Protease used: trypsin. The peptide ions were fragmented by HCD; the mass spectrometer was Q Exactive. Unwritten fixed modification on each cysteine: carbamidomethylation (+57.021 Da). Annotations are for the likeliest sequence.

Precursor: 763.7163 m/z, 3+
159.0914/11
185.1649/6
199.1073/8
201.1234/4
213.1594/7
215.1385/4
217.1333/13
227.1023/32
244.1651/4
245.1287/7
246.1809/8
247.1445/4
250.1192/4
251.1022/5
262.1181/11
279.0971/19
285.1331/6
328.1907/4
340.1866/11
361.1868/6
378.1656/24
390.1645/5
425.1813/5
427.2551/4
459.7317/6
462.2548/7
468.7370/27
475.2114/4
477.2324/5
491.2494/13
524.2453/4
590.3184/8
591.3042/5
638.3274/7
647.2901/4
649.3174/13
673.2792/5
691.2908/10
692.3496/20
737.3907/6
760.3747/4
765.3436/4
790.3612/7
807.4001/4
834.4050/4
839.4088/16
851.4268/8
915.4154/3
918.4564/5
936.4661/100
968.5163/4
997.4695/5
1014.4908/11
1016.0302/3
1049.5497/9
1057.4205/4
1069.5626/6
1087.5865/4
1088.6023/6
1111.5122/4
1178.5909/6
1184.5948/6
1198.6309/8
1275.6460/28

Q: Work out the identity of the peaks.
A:
936.4661  y8
227.1023  PE internal
1275.6460  y11
468.7370  y8++
378.1656  b3
692.3496  y6
279.0971  b2
839.4088  y7
217.1333  PF-CO internal
491.2494  b4
340.1866  PEI internal
262.1181  FN internal
1014.4908  b8
691.2908  PFTESE internal
1049.5497  y9
199.1073  PE-CO internal
246.1809  y2
851.4268  b7
590.3184  b5
462.2548  y4
213.1594  VI internal
638.3274  y11++
245.1287  PF internal
185.1649  VI-CO internal
361.1868  VFN internal
459.7317  y8-H2O++
1178.5909  y10
737.3907  b6
918.4564  y8-H2O
997.4695  b8-NH3
251.1022  a2
425.1813  FNY internal
390.1645  YPE internal
427.2551  DVIV internal
834.4050  b7-NH3
247.1445  VF internal

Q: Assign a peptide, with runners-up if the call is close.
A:
  YDVIVFNYPEIPFTESEVK (near certain, 99%)

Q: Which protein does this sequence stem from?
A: Uncharacterized protein aq_1776 (aq_1776, O67652), residues 48 to 66.

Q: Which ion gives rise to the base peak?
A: m/z 936.4661 is assigned as y8, that is, the last 8 residues (PFTESEVK), charge 1+.

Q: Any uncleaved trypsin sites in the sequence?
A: None.

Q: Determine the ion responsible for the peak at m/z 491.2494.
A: That peak, m/z 491.2494, is b4: the first 4 residues (YDVI), charge 1+.